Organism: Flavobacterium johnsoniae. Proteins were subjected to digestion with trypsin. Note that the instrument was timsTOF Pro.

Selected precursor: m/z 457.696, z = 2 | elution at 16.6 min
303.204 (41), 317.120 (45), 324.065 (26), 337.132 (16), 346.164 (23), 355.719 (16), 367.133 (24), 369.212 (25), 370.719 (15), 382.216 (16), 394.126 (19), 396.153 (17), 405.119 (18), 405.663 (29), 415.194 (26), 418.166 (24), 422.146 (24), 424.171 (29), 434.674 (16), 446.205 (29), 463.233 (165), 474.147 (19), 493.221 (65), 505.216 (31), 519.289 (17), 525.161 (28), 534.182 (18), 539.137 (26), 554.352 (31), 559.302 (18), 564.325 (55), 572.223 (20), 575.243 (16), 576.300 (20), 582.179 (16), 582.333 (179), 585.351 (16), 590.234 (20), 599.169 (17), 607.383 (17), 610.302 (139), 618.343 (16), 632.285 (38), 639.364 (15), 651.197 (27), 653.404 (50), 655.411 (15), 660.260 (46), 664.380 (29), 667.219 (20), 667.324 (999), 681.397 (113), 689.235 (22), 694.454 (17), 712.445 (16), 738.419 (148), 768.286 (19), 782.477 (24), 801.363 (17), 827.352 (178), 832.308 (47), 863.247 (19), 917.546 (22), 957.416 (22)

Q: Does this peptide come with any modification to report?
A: Yes, it is modified: carbamidomethylation on C2 and carbamidomethylation on C5.

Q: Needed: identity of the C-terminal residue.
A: Lysine, written K.

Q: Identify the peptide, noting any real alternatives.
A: SC(cam)GFC(cam)GVK [firm]

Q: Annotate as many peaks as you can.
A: 303.204: y3, 405.663: y7-NH3++, 446.205: y4-NH3, 463.233: y4, 525.161: C(cam)GFC(cam) internal, 610.302: y5, 651.197: b6-H2O, 667.324: y6, 768.286: b7, 827.352: y7